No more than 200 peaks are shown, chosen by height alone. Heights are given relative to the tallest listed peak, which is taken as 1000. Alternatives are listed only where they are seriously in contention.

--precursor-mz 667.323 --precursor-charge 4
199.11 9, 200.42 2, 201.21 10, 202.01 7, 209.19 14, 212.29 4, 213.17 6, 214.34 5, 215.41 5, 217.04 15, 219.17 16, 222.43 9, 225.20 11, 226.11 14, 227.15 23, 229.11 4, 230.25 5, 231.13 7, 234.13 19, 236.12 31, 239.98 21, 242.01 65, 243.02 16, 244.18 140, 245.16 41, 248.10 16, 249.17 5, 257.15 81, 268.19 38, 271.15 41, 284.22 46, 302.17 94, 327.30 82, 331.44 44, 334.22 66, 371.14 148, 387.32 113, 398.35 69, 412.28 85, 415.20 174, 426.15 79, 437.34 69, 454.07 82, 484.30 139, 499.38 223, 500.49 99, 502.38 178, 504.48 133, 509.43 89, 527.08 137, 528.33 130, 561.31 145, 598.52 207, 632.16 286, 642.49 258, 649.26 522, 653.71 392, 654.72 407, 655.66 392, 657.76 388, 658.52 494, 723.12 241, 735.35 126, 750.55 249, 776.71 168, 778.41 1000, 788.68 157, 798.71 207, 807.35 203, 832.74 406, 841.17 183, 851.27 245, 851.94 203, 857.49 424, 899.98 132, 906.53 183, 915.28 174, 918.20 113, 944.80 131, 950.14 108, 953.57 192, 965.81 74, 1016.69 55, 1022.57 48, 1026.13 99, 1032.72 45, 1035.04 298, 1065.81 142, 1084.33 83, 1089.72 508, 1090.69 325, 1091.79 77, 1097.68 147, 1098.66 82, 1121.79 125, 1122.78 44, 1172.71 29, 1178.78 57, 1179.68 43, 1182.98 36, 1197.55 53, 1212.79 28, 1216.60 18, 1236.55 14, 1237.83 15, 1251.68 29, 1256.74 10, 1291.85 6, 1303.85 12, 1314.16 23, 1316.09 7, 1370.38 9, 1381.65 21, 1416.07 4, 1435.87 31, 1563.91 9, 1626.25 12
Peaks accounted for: 371.14 (y3), 499.38 (y4), 598.52 (y5), 642.49 (y11²⁺), 807.35 (y14²⁺), 857.49 (y15²⁺), 778.41 (y21³⁺), 832.74 (y22³⁺), 334.22 (b3), 1035.04 (b19²⁺), 1022.57 (y18-H2O²⁺), 851.94 (b16-H2O²⁺), 944.80 (b18-H2O²⁺), 1026.13 (b19-H2O²⁺), 658.52 (b7-H2O or y17-H2O³⁺), 953.57 (b9 or b18²⁺), 500.49 (y4 iso1)
Top candidate: GIYPSSANYTTDLHSLGQYVQEGR(+10) (prob. 65%)

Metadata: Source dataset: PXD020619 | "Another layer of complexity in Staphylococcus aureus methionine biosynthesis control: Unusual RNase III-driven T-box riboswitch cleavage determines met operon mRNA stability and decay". Sample species: Staphylococcus aureus subsp. aureus str. Newman. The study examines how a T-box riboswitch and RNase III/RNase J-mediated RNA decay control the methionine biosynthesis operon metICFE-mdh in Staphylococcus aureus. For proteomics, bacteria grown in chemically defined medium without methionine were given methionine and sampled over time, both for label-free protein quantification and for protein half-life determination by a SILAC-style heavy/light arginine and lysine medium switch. Sample conditions: strain: Newman; material: cells; medium: chemically defined medium without methionine; treatment: methionine addition after methionine deprivation; dose: 10 mM methionine. Digestion was done with trypsin. The fragment scans are low resolution (about ±0.5 m/z).